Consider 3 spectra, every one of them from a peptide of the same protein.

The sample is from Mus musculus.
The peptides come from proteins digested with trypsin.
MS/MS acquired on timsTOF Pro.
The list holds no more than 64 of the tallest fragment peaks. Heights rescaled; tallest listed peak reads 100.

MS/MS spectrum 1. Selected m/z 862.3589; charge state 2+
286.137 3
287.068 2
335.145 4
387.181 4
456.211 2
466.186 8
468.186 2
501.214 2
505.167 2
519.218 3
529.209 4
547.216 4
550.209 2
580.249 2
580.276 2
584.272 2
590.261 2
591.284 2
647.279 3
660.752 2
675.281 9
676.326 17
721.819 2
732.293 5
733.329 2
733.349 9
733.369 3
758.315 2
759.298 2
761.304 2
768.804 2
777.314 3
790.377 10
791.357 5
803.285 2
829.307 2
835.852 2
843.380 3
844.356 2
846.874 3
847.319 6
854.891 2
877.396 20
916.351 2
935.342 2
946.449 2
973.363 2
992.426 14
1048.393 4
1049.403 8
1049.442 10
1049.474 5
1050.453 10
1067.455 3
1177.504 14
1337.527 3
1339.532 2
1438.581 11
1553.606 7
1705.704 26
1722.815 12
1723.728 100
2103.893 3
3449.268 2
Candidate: [Carbamidomethyl]-IDTC[Carbamidomethyl]QGDSGGPLMC[Carbamidomethyl]R [0.85]
Ion assignments:
335.145	y2
466.186	y3
676.326	y5
733.349	y6
790.377	y7
877.396	y8
992.426	y9
1049.442	y10
1177.504	y11
1337.527	y12
1438.581	y13
1553.606	y14
777.314	y14++
286.137	b2
387.181	b3
547.216	b4
675.281	b5
732.293	b6
847.319	b7
1048.393	b10
580.249	y11-H2O++
660.752	y12-NH3++
768.804	y14-NH3++
529.209	b4-H2O
829.307	b7-H2O
916.351	b8-H2O
973.363	b9-H2O
519.218	a4
647.279	a5
505.167	internal DTC[Carbamidomethyl]Q
1050.453	y10 M+1

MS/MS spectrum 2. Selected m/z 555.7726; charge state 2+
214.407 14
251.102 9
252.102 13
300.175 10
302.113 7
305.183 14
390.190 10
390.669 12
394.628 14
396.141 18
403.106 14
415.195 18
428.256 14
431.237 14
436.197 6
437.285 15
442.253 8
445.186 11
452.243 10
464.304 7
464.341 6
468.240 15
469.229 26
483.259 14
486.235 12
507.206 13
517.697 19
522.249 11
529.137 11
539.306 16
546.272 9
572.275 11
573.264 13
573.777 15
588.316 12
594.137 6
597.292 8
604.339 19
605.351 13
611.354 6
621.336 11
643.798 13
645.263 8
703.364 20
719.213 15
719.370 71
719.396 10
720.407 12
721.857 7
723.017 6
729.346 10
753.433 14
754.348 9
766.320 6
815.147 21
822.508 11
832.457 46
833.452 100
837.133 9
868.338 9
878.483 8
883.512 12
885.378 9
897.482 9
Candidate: DYLDWIASK [0.98]
Ion assignments:
305.183	y3
604.339	y5
719.370	y6
832.457	y7
507.206	b4
251.102	a2

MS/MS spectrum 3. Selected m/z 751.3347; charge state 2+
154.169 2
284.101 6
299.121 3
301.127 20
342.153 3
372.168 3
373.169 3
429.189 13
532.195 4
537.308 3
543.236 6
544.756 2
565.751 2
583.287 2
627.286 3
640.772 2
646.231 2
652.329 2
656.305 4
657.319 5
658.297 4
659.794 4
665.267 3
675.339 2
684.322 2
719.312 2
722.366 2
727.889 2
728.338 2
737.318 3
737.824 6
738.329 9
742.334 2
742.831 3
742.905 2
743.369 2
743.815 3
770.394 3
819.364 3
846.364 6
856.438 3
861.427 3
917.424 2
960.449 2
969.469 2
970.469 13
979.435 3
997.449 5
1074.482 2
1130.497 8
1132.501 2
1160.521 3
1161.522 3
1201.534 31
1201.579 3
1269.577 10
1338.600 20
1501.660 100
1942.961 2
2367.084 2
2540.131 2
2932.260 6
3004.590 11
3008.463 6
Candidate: YHAC[Carbamidomethyl]GGSLLNSHW [0.99]
Ion assignments:
342.153	y2
429.189	y3
543.236	y4
656.305	y5
856.438	y7
970.469	y9
1130.497	y10
565.751	y10++
1201.534	y11
1338.600	y12
301.127	b2
372.168	b3
532.195	b4
646.231	b6
846.364	b8
1160.521	b11
640.772	b12-NH3++
742.334	precursor-H2O++
742.831	precursor-NH3++
1501.660	precursor
1161.522	b11 M+1

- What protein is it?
  Acrosin (Acr, P23578).

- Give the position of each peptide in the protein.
  YHACGGSLLNSHW (71-83), IDTCQGDSGGPLMCR (234-248), DYLDWIASK (281-289).

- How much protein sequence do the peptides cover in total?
  37/436 residues (8%).